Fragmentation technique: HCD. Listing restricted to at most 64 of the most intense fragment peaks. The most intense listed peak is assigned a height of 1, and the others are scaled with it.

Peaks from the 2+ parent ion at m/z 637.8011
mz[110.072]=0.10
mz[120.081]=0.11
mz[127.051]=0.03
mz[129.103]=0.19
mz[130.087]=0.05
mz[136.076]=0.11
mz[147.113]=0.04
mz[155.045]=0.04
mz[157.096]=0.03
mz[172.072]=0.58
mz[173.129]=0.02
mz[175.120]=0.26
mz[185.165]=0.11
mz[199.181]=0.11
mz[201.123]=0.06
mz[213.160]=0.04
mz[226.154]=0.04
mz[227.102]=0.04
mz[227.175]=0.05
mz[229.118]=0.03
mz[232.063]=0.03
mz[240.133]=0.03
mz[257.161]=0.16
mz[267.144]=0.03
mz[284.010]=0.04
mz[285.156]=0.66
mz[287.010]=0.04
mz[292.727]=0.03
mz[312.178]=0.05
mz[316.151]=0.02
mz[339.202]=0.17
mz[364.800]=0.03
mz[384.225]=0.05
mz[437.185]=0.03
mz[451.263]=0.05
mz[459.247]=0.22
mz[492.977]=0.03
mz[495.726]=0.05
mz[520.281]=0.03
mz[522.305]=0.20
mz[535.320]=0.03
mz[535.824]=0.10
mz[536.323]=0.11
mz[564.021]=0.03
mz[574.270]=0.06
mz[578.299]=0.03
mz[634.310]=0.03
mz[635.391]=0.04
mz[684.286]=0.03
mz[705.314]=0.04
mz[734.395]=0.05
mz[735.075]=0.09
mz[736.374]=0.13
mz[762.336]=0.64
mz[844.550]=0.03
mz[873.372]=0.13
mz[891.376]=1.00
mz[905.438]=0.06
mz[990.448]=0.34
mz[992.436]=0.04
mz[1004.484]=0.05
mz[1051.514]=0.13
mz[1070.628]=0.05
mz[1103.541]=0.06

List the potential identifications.
GNLVEGMDFHR
Match confidence: 99%

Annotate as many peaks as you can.
175.120  y1
312.178  y2
459.247  y3
574.270  y4
705.314  y5
762.336  y6
891.376  y7
990.448  y8
495.726  y8++
1103.541  y9
172.072  b2
285.156  b3
384.225  b4
873.372  y7-H2O
437.185  y7-H2O++
155.045  b2-NH3
267.144  b3-H2O
257.161  a3
185.165  int(LV-CO)
201.123  int(VE-CO)
213.160  int(LV)
229.118  int(VE)
110.072  immonium H
120.081  immonium F

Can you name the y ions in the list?
y1, y2, y3, y4, y5, y6, y7, y8 and y9.

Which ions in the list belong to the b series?
b2, b3 and b4.